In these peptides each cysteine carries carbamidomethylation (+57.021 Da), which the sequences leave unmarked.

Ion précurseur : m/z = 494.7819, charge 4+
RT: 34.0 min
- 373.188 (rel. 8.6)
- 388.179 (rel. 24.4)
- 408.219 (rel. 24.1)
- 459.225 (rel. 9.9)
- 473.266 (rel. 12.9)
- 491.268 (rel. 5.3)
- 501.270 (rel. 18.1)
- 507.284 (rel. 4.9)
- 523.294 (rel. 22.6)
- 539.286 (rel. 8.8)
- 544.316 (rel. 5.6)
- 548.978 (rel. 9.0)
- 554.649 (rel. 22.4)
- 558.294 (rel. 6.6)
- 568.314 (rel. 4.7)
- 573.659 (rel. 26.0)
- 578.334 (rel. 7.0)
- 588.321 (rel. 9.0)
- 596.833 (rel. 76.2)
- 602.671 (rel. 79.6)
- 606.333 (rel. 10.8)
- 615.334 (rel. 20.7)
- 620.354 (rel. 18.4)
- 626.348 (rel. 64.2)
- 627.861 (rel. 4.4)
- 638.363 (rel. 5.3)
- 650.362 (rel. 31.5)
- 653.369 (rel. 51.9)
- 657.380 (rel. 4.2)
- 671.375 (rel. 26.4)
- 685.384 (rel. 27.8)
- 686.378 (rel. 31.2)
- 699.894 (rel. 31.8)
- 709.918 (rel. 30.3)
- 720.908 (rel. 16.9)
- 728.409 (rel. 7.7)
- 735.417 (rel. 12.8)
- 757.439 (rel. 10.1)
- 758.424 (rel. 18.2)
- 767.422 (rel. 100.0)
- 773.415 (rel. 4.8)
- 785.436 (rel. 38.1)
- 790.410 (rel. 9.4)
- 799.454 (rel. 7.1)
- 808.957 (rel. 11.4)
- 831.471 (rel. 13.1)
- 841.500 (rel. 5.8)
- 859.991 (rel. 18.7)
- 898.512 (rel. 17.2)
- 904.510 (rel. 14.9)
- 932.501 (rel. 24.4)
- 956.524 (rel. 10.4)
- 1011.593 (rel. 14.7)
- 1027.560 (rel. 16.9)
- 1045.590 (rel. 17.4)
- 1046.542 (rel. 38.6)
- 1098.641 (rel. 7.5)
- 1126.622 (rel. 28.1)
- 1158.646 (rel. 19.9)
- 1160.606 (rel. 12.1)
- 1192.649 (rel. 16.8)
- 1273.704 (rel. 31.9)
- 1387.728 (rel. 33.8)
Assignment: VASGKDLLFVRPDAVFNK (confident)
Molecular formula: C91H146N24O25
Calculated mass: 1975.0891 Da
Share of listed intensity explained: 53%
Bonds covered: 13 of 17
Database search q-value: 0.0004
Measured neutral mass: 1975.098 Da
Order taken from the database: V10-R11, P12-D13, F16-K18
Explained peaks: 408.219 is y3 | 507.284 is y4 | 578.334 is y5 | 790.410 is y7 | 1045.590 is y9 | 523.294 is y9²⁺ | 1192.649 is y10 | 596.833 is y10²⁺ | 653.369 is y11²⁺ | 709.918 is y12²⁺ | 767.422 is y13²⁺ | 831.471 is y14²⁺ | 554.649 is y14³⁺ | 859.991 is y15²⁺ | 573.659 is y15³⁺ | 602.671 is y16³⁺ | 626.348 is y17³⁺ | 558.294 is b6 | 671.375 is b7 | 699.894 is b13²⁺ | 735.417 is b14²⁺ | 1027.560 is y9-H2O | 588.321 is y10-NH3²⁺ | 758.424 is y13-H2O²⁺

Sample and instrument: Species sampled: Arabidopsis thaliana. The sample: strain: Col-0; time: 2.5 weeks growth; medium: soil, 16 hour photoperiod. Proteins were cut into peptides with trypsin. Instrument for these spectra: Q Exactive.